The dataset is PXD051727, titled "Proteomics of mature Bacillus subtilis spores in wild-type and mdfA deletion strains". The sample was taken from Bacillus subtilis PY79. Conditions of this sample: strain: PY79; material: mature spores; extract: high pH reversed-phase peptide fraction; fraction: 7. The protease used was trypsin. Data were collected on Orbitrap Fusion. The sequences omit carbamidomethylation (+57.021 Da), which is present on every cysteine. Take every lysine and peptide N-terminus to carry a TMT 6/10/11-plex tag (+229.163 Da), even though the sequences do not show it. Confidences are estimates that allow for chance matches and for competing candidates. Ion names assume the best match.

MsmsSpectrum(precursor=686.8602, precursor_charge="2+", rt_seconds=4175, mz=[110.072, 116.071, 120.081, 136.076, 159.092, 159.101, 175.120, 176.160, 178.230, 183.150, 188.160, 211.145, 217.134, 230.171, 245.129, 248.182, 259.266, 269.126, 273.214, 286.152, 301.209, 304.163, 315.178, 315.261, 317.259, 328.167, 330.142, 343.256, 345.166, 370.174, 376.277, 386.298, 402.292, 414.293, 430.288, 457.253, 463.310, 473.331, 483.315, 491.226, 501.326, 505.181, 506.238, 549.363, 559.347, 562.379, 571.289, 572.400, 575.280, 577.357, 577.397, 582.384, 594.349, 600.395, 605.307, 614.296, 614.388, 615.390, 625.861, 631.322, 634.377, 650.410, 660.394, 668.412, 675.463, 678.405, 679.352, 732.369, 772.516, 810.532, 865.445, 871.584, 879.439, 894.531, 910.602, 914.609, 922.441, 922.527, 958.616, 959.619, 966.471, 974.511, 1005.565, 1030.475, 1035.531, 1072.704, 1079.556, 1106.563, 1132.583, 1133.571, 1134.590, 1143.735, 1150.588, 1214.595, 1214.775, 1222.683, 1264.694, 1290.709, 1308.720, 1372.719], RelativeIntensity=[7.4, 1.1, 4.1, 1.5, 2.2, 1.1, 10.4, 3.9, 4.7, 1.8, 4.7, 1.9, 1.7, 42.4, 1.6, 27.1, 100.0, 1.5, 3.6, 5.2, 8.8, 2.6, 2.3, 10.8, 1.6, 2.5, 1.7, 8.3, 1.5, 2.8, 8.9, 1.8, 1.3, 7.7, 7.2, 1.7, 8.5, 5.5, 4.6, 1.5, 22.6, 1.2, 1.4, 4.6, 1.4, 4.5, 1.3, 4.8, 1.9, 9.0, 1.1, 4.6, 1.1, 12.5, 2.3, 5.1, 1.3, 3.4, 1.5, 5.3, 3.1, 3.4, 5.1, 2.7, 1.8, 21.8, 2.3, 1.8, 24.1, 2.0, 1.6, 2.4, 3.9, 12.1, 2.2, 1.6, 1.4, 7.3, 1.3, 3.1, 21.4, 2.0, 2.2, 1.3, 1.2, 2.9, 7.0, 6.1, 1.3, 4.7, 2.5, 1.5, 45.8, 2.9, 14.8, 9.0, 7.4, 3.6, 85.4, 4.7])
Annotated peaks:
- y1, 175.120
- y2, 304.163
- y8, 1030.475
- b1, 343.256
- b2, 430.288
- b3, 577.357
- b4, 678.405
- b6, 922.527
- y2-H2O, 286.152
- y5-CH4SO, 631.322
- y6-CH4SO, 732.369
- y7-CH4SO, 879.439
- y8-CH4SO, 966.471
- b3-H2O, 559.347
- b4-H2O, 660.394
- b7-CH4SO, 1005.565
- a1, 315.261
- a2, 402.292
- a3, 549.363
- a4, 650.410
- a6, 894.531
- p, 1372.719
- immonium F, 120.081
- tag ion, 230.171
ID: ISFTPFM[Oxidation]ER (confidence 90%)
Formula: C60[13C]4H98N13[15N]O17S
Theoretical neutral mass: 1371.7060 Da
Error: -0.1 ppm
Intensity explained: 27%
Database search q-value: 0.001
From protein: Sporulation-specific protease YabG (yabG, P37548)
Position in protein: 247-255
Order not shown by the fragments: P5-F6
Looks chimeric with: ALSVPLVSK (2+, m/z 686.45): y1 376.277, b2 414.293, y2 463.310, b3 501.326, y3 562.379, b4 600.395, y4 675.463, y5 772.516, b6 810.532, y6 871.584, y7 958.616